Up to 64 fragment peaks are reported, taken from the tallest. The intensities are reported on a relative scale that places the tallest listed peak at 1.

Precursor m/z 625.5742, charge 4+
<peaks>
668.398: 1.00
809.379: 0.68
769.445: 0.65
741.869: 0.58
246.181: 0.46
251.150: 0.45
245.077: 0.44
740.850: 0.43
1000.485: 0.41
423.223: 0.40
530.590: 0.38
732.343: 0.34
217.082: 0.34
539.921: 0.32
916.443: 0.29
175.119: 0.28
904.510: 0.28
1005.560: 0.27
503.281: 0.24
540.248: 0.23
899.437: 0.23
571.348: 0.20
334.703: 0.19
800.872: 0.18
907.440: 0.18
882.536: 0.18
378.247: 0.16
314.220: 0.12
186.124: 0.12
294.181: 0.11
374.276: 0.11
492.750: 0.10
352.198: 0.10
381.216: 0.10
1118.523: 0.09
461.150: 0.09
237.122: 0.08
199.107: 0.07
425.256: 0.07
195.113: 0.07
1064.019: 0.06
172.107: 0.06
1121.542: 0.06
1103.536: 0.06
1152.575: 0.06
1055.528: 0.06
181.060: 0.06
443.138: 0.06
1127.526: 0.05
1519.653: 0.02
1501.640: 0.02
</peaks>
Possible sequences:
  KGKPHGSRWDDESHITPPVEVK (prob. 0.90)
Modifications: none; Molecular formula: C110H171N33O34; Matched intensity: 63%; Order not shown by the fragments: K1-G2, P4-S13, P18-E20, V21-K22
Peak annotations: 186.12 = b2 | 195.11 = PP internal | 199.11 = TP internal | 217.08 = ES internal | 245.08 = DE internal | 246.18 = y2 | 251.15 = HI internal | 294.18 = PPV internal | 314.22 = b3 | 334.70 = y6^2+ | 352.20 = HIT internal | 423.22 = PPVE internal | 539.92 = b14^3+ | 571.35 = y5 | 668.40 = y6 | 732.34 = b13-NH3^2+ | 740.85 = b13^2+ | 769.45 = y7 | 800.87 = b14-NH3^2+ | 809.38 = b14^2+ | 882.54 = y8 | 907.44 = b16-H2O^2+ | 916.44 = b16^2+

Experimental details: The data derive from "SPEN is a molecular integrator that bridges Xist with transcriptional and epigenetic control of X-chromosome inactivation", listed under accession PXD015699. Sample organism: Mus musculus. enzyme=trypsin. Data were collected with HCD fragmentation on Q Exactive HF-X.